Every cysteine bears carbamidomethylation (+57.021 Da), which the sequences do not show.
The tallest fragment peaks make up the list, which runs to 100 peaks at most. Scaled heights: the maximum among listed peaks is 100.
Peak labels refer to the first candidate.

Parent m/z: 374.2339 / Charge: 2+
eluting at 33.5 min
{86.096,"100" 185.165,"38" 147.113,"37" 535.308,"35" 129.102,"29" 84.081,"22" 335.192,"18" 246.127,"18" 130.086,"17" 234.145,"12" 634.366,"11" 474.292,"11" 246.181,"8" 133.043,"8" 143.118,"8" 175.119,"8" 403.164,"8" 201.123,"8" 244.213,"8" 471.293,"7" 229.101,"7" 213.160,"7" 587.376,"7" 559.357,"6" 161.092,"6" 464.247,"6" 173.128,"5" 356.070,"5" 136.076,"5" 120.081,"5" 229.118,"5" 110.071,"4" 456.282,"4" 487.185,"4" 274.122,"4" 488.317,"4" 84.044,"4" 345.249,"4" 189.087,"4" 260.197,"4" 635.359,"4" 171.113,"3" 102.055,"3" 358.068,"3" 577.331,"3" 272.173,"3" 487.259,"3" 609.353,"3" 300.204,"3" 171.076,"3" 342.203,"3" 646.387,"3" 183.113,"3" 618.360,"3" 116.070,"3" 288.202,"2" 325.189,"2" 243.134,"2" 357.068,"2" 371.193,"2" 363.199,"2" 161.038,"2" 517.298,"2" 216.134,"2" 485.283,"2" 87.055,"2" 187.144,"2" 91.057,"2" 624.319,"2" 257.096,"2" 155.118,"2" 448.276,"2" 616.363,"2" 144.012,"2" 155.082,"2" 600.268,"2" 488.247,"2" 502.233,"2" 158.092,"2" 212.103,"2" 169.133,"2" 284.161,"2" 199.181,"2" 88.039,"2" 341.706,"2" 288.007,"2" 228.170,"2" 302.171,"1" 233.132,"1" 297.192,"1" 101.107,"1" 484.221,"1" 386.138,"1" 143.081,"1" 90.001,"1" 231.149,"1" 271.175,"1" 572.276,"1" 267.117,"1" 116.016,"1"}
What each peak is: 147.113 [y1]; 234.145 [y2]; 335.192 [y3]; 448.276 [y4]; 535.308 [y5]; 213.160 [b2]; 129.102 [y1-H2O]; 130.086 [y1-NH3]; 216.134 [y2-H2O]; 517.298 [y5-H2O]; 616.363 [y6-H2O]; 185.165 [a2]; 161.092 [int(TS-CO)]; 171.076 [int(TS-H2O)]; 173.128 [int(SI-CO)]; 183.113 [int(SI-H2O)]; 189.087 [int(TS)]; 201.123 [int(SI)]; 284.161 [int(SIT-H2O)]; 302.171 [int(SIT)]; 84.081 [imm(K-NH3)]; 86.096 [imm(L/I)]; 101.107 [imm(K)]
Proposed peptide: LVSITSK
Posterior probability: 99%
Could also be: n/a
PTMs: none; Molecular formula: C33H62N8O11; Theoretical neutral mass: 746.4538 Da; Precursor mass error: -0.7 ppm; Explained intensity: 56%; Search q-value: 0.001; Source protein: Uncharacterized protein (EHI_012340, C4LTM7); Organism: Entamoeba histolytica; Neutral mass: 746.453 Da; Order not shown by the fragments: L1-V2

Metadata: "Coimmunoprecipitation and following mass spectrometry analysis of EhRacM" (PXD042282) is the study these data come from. Organism: Entamoeba histolytica HM-1:IMSS. Recorded for this sample: strain: HM-1:IMSS; material: trophozoites; genotype: empty vector (pEhEx-HA mock); treatment: DSP crosslinking; medium: BIS medium; extract: anti-HA co-immunoprecipitation eluate. Protease for the digest: trypsin. Acquisition was done on Orbitrap Fusion Lumos.